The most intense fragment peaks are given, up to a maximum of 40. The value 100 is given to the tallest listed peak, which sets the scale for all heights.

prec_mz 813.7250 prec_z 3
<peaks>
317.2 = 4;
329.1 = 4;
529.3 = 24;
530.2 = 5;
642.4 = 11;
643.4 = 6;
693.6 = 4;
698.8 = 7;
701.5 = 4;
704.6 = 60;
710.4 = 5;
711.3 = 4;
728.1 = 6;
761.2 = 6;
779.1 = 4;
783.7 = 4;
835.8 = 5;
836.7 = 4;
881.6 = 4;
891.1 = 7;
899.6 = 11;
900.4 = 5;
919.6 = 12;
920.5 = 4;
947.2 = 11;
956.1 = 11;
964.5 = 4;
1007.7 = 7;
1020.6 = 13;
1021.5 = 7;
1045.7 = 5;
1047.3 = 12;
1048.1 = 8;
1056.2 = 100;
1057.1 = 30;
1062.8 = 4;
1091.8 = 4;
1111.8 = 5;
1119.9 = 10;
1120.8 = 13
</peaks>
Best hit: AEGAPSQQSPTTELTNYLPDLGK with a sodium ion in place of a proton (+21.982 Da) (unlocalised)
Confidence in the match: good, 90%
Protein: Protein p97 cilium adhesin (P97, Q601L9)
Taxon: Mesomycoplasma hyopneumoniae
Observed mass: 2438.153 Da
Peak labels: y19(2+) = 1056.2; y5 = 529.3; y9 = 1020.6; y8 = 919.6; y19-H2O(2+) = 1047.3; b18(2+) = 956.1; b17(2+) = 899.6; y6 = 642.4; b18-H2O(2+) = 947.2; y21(2+) = 1119.9; y9 13C = 1021.5; y18(2+) = 1007.7; y6 13C = 643.4; b14(2+) = 710.4; y5 13C = 530.2; b4 = 329.1; y20(2+) = 1091.8; y8 13C = 920.5; y3 = 317.2; y12(2+) = 693.6; b14-H2O(2+) = 701.5

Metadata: Species in the dataset: Mesomycoplasma hyopneumoniae 232 and Mycoplasma feriruminatoris. Recorded for this sample: strain: 232; material: cells; medium: Hayflick medium without glucose with 0.5% sodium pyruvate; time: 48 h growth. The protease here was trypsin. Spectra from LTQ Orbitrap Velos, fragmentation method CID. The fragment scans are low resolution (about ±0.5 m/z).